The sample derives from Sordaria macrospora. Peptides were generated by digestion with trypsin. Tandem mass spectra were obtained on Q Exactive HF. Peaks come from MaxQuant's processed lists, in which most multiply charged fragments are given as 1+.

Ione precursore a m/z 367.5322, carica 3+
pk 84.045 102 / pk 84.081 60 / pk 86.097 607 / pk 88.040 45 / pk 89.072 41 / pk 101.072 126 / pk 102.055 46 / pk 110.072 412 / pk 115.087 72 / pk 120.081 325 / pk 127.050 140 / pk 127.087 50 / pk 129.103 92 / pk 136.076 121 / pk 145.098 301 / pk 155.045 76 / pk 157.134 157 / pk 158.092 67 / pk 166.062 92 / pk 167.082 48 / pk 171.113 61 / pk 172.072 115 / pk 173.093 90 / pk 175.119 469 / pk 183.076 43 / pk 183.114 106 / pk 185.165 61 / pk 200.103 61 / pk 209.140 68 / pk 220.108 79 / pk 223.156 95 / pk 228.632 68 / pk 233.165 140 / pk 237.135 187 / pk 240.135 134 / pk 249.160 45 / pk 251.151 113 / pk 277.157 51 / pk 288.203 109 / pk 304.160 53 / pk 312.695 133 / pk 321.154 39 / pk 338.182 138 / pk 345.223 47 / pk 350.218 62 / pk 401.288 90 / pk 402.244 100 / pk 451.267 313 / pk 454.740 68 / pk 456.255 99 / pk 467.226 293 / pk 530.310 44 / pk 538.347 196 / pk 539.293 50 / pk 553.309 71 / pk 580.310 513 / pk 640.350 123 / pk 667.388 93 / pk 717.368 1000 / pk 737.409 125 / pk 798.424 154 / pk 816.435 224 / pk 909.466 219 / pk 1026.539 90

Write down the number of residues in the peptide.
Number of residues: 9.

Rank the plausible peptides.
GNIVHLYER - 0.99

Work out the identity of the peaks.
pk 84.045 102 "immonium E-H2O" / pk 84.081 60 "n/a" / pk 86.097 607 "immonium L/I" / pk 88.040 45 "n/a" / pk 89.072 41 "n/a" / pk 101.072 126 "n/a" / pk 102.055 46 "immonium E" / pk 110.072 412 "immonium H" / pk 115.087 72 "n/a" / pk 120.081 325 "n/a" / pk 127.050 140 "n/a" / pk 127.087 50 "n/a" / pk 129.103 92 "n/a" / pk 136.076 121 "immonium Y" / pk 145.098 301 "n/a" / pk 155.045 76 "b2-NH3" / pk 157.134 157 "n/a" / pk 158.092 67 "y1-NH3" / pk 166.062 92 "n/a" / pk 167.082 48 "n/a" / pk 171.113 61 "n/a" / pk 172.072 115 "b2" / pk 173.093 90 "n/a" / pk 175.119 469 "y1" / pk 183.076 43 "n/a" / pk 183.114 106 "n/a" / pk 185.165 61 "n/a" / pk 200.103 61 "n/a" / pk 209.140 68 "int VH-CO" / pk 220.108 79 "n/a" / pk 223.156 95 "int HL-CO" / pk 228.632 68 "n/a" / pk 233.165 140 "n/a" / pk 237.135 187 "int VH" / pk 240.135 134 "n/a" / pk 249.160 45 "int LY-CO" / pk 251.151 113 "int HL" / pk 277.157 51 "int LY" / pk 288.203 109 "n/a" / pk 304.160 53 "y2" / pk 312.695 133 "n/a" / pk 321.154 39 "n/a" / pk 338.182 138 "n/a" / pk 345.223 47 "n/a" / pk 350.218 62 "int IVH" / pk 401.288 90 "n/a" / pk 402.244 100 "n/a" / pk 451.267 313 "n/a" / pk 454.740 68 "b8-H2O++" / pk 456.255 99 "y7-H2O++" / pk 467.226 293 "y3" / pk 530.310 44 "n/a" / pk 538.347 196 "n/a" / pk 539.293 50 "n/a" / pk 553.309 71 "n/a" / pk 580.310 513 "y4" / pk 640.350 123 "n/a" / pk 667.388 93 "n/a" / pk 717.368 1000 "y5" / pk 737.409 125 "n/a" / pk 798.424 154 "y6-H2O" / pk 816.435 224 "y6" / pk 909.466 219 "n/a" / pk 1026.539 90 "y8-NH3"

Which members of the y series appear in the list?
y1, y2, y3, y4, y5 and y6.

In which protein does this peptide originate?
Pyruvate carboxylase (SMACR_05967, A0A8S8ZUM7), residues 242 to 250.